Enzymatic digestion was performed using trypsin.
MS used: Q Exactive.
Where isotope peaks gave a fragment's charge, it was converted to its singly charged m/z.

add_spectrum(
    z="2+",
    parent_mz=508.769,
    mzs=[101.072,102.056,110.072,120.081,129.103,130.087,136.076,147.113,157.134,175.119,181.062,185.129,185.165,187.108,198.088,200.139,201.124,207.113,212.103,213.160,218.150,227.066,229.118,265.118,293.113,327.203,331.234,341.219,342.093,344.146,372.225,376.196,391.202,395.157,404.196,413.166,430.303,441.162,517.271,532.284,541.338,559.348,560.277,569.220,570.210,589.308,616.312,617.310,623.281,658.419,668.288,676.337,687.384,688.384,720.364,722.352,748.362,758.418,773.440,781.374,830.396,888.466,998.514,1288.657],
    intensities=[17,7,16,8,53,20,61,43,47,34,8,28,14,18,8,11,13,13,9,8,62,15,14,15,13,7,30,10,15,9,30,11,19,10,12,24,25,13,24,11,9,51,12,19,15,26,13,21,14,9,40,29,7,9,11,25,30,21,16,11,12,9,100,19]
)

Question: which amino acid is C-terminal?
Residue: lysine (K).

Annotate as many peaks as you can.
147.113 [y_1 +K]; 218.150 [y_2 +A]; 331.234 [y_3 +I]; 430.303 [y_4 +V]; 559.348 [y_5 +E]; 658.419 [y_6 +V]; 773.440 [y_7 +D]; 888.466 [y_8 +D]; 129.103 [y_1-H2O]; 130.087 [y_1-NH3]; 200.139 [y_2-H2O]; 201.124 [y_2-NH3]; 541.338 [y_5-H2O]; 227.066 [b_2-NH3]; 342.093 [b_3-NH3]; 441.162 [b_4-NH3]; 569.220 [b_5-H2O]; 570.210 [b_5-NH3]; 668.288 [b_6-H2O]; 781.374 [b_7-H2O]; 101.072 [a_1]; 344.146 [int. DVE]; 102.056 [immonium E]

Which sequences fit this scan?
QDDVEVIAK
How sure: very high, 99%

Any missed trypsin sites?
Count: 0.

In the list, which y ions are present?
y1, y2, y3, y4, y5, y6, y7 and y8.